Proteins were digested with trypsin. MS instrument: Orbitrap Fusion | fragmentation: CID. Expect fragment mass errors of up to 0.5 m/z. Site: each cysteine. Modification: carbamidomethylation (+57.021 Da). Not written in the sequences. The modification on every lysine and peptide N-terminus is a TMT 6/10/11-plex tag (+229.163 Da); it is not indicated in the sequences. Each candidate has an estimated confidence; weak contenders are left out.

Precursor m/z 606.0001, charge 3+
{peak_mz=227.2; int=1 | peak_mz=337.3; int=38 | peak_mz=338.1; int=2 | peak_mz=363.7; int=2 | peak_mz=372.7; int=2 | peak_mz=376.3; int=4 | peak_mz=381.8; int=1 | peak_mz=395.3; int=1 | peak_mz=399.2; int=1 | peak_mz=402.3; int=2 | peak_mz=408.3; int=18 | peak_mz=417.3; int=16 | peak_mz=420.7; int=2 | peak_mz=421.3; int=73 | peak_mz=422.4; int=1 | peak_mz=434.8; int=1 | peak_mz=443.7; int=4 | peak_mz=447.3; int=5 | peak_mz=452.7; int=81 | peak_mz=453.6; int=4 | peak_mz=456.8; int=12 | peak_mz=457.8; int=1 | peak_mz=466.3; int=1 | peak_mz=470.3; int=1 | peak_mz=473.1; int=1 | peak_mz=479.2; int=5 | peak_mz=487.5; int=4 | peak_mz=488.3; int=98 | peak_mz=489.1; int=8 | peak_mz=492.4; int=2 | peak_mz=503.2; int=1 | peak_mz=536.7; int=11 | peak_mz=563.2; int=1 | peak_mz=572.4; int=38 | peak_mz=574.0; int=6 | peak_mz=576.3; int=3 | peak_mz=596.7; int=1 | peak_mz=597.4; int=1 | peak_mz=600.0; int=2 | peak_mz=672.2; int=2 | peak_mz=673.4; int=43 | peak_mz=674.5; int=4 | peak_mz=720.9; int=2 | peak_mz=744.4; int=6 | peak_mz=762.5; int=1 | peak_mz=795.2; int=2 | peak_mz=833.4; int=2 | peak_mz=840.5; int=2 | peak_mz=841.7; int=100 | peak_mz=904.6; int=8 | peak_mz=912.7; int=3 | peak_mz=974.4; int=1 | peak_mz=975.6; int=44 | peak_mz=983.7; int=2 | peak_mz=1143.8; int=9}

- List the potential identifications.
  1. SGEASTAAAPAPEAK - high, 99%

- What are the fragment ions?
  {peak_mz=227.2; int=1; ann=n/a | peak_mz=337.3; int=38; ann=y4++ | peak_mz=338.1; int=2; ann=n/a | peak_mz=363.7; int=2; ann=n/a | peak_mz=372.7; int=2; ann=n/a | peak_mz=376.3; int=4; ann=y1 | peak_mz=381.8; int=1; ann=n/a | peak_mz=395.3; int=1; ann=n/a | peak_mz=399.2; int=1; ann=n/a | peak_mz=402.3; int=2; ann=n/a | peak_mz=408.3; int=18; ann=b7-H2O++ | peak_mz=417.3; int=16; ann=b7++ | peak_mz=420.7; int=2; ann=n/a | peak_mz=421.3; int=73; ann=y6++ | peak_mz=422.4; int=1; ann=n/a | peak_mz=434.8; int=1; ann=n/a | peak_mz=443.7; int=4; ann=n/a | peak_mz=447.3; int=5; ann=y2 | peak_mz=452.7; int=81; ann=b8++ | peak_mz=453.6; int=4; ann=n/a | peak_mz=456.8; int=12; ann=y7++ | peak_mz=457.8; int=1; ann=n/a | peak_mz=466.3; int=1; ann=n/a | peak_mz=470.3; int=1; ann=n/a | peak_mz=473.1; int=1; ann=n/a | peak_mz=479.2; int=5; ann=n/a | peak_mz=487.5; int=4; ann=n/a | peak_mz=488.3; int=98; ann=b9++ | peak_mz=489.1; int=8; ann=n/a | peak_mz=492.4; int=2; ann=n/a | peak_mz=503.2; int=1; ann=n/a | peak_mz=536.7; int=11; ann=b10++ | peak_mz=563.2; int=1; ann=n/a | peak_mz=572.4; int=38; ann=b11++ | peak_mz=574.0; int=6; ann=n/a | peak_mz=576.3; int=3; ann=y3 | peak_mz=596.7; int=1; ann=n/a | peak_mz=597.4; int=1; ann=n/a | peak_mz=600.0; int=2; ann=n/a | peak_mz=672.2; int=2; ann=n/a | peak_mz=673.4; int=43; ann=y4 | peak_mz=674.5; int=4; ann=y4 M+1 | peak_mz=720.9; int=2; ann=n/a | peak_mz=744.4; int=6; ann=n/a | peak_mz=762.5; int=1; ann=n/a | peak_mz=795.2; int=2; ann=n/a | peak_mz=833.4; int=2; ann=b7 | peak_mz=840.5; int=2; ann=n/a | peak_mz=841.7; int=100; ann=y6 | peak_mz=904.6; int=8; ann=b8 | peak_mz=912.7; int=3; ann=y7 | peak_mz=974.4; int=1; ann=n/a | peak_mz=975.6; int=44; ann=b9 | peak_mz=983.7; int=2; ann=n/a | peak_mz=1143.8; int=9; ann=b11}

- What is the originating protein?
  Eukaryotic translation initiation factor 2 subunit alpha (PAPYR_1925, A0ABQ8UTP2), residues 326 to 340.